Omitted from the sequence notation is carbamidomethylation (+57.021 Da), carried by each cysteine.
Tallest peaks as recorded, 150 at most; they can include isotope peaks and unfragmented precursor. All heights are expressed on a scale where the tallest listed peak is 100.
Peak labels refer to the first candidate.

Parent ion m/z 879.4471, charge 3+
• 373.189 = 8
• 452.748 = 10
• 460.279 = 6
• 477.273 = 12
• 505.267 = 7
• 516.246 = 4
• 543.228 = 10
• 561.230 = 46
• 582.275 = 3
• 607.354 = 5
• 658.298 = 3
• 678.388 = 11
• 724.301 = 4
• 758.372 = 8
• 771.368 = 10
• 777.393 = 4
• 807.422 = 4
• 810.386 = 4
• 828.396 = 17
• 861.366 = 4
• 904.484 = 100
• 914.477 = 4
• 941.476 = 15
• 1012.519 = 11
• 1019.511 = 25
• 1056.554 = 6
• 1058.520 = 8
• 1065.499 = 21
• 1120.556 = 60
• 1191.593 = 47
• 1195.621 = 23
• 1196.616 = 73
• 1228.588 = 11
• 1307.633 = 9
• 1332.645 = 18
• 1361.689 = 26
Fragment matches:
ion	m/z
y4	460.279
y5	607.354
y6	678.388
y7	807.422
y8	904.484
y8^2	452.748
y9	1019.511
y10	1120.556
y11	1191.593
y13	1361.689
b4	505.267
b10	1065.499
b13	1332.645
y23-H2O^2	1195.621
a4	477.273
int PEAFA	516.246
int PGGSFD	561.230
What it could be:
* DLLYPGGSFDPLGLATDPEAFAELK [99%]
Modified residues: none | Monoisotopic mass: 2635.3058 Da | Precursor error: +5.2 ppm | Cleavages seen: 12 of 24 | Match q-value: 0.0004 | Neutral mass: 2635.319 Da | Stretches of unproven order: D1-Y4, P5-D10, P11-L12, A22-K25

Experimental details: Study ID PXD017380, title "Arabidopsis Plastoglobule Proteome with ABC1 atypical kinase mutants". Sample from Arabidopsis thaliana. Recorded for this sample: strain: Col-0; time: 2.5 weeks growth; medium: soil, 16 hour photoperiod. The protease used was trypsin. The instrument was Q Exactive.